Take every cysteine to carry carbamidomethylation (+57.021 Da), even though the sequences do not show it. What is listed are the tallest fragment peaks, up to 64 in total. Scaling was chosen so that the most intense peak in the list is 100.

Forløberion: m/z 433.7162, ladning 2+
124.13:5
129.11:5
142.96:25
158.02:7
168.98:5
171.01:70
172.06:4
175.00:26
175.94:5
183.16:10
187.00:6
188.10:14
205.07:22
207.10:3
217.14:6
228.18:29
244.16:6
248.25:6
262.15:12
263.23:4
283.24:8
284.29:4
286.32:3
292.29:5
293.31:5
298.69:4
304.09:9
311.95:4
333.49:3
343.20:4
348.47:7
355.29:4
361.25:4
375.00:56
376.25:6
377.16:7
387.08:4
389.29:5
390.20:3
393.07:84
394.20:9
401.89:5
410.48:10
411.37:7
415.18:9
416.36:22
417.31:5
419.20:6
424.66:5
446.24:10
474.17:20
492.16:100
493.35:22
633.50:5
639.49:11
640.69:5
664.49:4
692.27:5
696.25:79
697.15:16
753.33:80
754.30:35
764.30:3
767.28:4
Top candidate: SSESTSIR
Estimated confidence: 0.90
Modified residues: none
Chemical formula: C33H59N11O16
Calculated monoisotopic mass: 865.4141 Da
Intensity explained: 24%
Peak labels:
375.00 → y3
304.09 → b3
492.16 → b5
474.17 → b5-H2O
175.00 → b2 or y1
493.35 → b5 iso1

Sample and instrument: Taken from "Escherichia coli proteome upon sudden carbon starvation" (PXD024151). Origin (species): Escherichia coli. Sample conditions: material: cells. Cleavage enzyme: trypsin. Data were collected with CID fragmentation on LTQ Orbitrap Elite. Low-resolution MS/MS; allow 0.5 m/z on fragment masses.